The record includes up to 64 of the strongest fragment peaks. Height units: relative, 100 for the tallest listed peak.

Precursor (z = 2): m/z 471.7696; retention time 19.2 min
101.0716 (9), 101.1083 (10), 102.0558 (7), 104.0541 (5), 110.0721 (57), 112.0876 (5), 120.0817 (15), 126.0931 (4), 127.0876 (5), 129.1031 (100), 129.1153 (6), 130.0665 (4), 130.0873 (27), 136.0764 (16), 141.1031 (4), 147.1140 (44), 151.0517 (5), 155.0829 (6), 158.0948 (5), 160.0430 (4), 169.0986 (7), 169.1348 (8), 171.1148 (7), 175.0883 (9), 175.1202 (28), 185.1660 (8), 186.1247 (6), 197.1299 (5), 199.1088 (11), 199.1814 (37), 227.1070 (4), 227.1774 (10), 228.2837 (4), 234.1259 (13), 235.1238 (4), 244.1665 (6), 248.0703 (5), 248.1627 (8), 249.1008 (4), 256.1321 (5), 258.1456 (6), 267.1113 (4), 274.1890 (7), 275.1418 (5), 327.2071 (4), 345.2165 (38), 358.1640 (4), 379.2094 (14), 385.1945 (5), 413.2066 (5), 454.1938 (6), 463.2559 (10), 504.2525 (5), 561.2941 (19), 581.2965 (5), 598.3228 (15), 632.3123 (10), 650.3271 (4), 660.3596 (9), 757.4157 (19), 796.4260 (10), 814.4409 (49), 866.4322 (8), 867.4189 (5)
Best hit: KGPVSEPTK
Confidence in the match: 99%
Chemical formula: C41H71N11O14; Theoretical neutral mass: 941.5182 Da; Precursor error: +6.8 ppm; Backbone bonds with an ion: 7 of 8; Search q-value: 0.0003; Protein match: Uncharacterized protein (101735445, A0A8R1WHE0); Protein positions: 120-128; Stretches of unproven order: S5-E6
Labelled peaks: 101.1083 a1+, 102.0558 Imm-E, 129.1031 y1-H2O+, 130.0873 y1-NH3+, 147.1140 y1+, 169.0986 b2-NH3+, 186.1247 b2+, 248.1627 y2+, 327.2071 y3-H2O+, 345.2165 y3+, 379.2094 y7++, 413.2066 int PVSE, 463.2559 parent-NH3++, 561.2941 y5+, 581.2965 b6-NH3+, 598.3228 b6+, 660.3596 y6+, 757.4157 y7+, 796.4260 b8+, 814.4409 y8+

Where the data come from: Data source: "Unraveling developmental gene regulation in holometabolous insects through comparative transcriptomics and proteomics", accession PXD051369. Species sampled: Bombyx mori. Sample details: material: whole animal; time: egg, freshly laid (white); stage: egg. Protease for the digest: trypsin. Mass spectrometer: Orbitrap Exploris 480. Fragmentation method: HCD.